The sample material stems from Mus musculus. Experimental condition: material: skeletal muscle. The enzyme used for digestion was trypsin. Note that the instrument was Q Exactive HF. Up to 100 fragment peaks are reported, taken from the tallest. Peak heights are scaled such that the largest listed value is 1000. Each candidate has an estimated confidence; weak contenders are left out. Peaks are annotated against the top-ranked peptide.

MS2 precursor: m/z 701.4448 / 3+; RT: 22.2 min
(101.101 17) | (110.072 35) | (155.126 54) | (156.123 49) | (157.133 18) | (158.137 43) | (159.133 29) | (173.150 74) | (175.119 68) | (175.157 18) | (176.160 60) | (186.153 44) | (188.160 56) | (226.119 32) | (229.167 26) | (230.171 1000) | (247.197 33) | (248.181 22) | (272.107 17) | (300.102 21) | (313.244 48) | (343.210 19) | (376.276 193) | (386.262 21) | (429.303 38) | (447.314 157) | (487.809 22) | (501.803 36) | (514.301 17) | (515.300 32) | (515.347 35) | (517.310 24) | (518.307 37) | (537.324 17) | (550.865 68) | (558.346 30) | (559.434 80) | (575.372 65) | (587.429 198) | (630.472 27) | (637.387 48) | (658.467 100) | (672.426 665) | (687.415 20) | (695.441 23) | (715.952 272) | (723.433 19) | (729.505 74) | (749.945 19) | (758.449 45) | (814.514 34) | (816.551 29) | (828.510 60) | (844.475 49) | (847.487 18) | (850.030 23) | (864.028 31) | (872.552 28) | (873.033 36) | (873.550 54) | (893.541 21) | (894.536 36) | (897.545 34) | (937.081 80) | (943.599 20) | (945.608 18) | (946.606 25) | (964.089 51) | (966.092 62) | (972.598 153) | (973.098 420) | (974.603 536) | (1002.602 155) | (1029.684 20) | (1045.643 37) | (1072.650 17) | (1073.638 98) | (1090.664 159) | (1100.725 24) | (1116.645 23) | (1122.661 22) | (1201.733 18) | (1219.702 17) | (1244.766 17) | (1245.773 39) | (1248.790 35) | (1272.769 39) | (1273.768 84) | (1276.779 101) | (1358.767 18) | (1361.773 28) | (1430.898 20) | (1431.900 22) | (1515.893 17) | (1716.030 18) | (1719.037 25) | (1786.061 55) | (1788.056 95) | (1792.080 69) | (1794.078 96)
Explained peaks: 230.171 -> whole tag | 376.276 -> y1 | 429.303 -> y2-H2O | 447.314 -> y2 | 501.803 -> b6 2+ | 515.347 -> y5 2+ | 537.324 -> b7 2+ | 550.865 -> y6 2+ | 558.346 -> y3-NH3 | 559.434 -> a1 | 575.372 -> y3 | 587.429 -> b1 | 630.472 -> a2 | 658.467 -> b2 | 672.426 -> y4 | 687.415 -> y9 2+ | 695.441 -> prec-H2O 3+ | 715.952 -> b8 2+ | 729.505 -> b3 | 758.449 -> y11 2+ | 828.510 -> b10 2+ | 864.028 -> b11 2+ | 873.550 -> b5 | 974.603 -> a6 | 1002.602 -> b6 | 1029.684 -> y5 | 1045.643 -> a7 | 1073.638 -> b7 | 1100.725 -> y6 | 1430.898 -> b8 | 1431.900 -> b8 isotope | 1515.893 -> y11
Possible peptides:
* [+229.1629]-K[+229.1629]AASGEAK[+229.1629]PQAK[+229.1629]: 99%
Mods: a TMT 6/10/11-plex tag on the N-terminus, a TMT 6/10/11-plex tag on K1, a TMT 6/10/11-plex tag on K8 and a TMT 6/10/11-plex tag on K12
Calculated mass: 2101.3031 Da
Error: +4.5 ppm
Matched intensity: 57%
Bond coverage: 10 of 11
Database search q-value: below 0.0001
Neutral mass: 2101.313 Da